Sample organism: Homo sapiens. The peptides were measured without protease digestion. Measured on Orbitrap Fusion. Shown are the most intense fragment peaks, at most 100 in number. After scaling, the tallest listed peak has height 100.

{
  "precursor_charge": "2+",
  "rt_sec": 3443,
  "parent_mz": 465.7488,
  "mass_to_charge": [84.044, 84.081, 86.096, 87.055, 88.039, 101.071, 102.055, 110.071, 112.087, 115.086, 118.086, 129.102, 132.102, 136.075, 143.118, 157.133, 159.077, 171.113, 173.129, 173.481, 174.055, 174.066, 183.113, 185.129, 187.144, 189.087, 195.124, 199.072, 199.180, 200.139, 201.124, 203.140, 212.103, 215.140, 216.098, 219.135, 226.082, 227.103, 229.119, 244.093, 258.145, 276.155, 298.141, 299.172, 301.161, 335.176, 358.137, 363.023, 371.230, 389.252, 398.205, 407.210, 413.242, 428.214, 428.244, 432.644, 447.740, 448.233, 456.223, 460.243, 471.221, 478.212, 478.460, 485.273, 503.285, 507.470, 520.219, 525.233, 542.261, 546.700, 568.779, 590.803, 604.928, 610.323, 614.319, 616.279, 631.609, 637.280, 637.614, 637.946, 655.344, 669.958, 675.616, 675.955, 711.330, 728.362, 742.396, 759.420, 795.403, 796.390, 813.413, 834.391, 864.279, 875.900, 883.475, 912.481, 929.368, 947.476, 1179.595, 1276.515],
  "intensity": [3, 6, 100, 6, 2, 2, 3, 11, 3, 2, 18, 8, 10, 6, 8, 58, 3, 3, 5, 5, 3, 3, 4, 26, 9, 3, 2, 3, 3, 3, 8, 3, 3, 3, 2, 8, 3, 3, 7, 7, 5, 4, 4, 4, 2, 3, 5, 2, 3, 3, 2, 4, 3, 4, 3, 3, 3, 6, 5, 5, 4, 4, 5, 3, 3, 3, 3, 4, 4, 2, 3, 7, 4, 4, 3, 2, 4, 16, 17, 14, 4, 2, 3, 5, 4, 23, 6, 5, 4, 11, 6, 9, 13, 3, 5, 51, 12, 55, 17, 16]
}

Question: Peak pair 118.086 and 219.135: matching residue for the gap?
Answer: The distance between the peaks is 101.049, which fits the residue mass of threonine (T), 101.048.

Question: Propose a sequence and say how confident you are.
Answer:
1. ALNENLGTV | confident, 99%

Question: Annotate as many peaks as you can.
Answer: imm. L/I at 86.10, a2 at 157.13, b2 at 185.13, y7-H2O at 728.36, y1 at 118.09, b8-NH3 at 796.39, y2-H2O at 201.12, y2 at 219.14, imm. N at 87.06, b8 at 813.41, internal NEN at 358.14, y3-H2O at 258.15, b6 at 655.34, b5 at 542.26, b8-H2O at 795.40, b3 at 299.17, y3 at 276.16, internal LNEN at 471.22, b5-NH3 at 525.23, b4 at 428.21, y4-H2O at 371.23, imm. E-H2O at 84.04, y6-H2O at 614.32, y5-H2O at 485.27, y5 at 503.29, imm. E at 102.06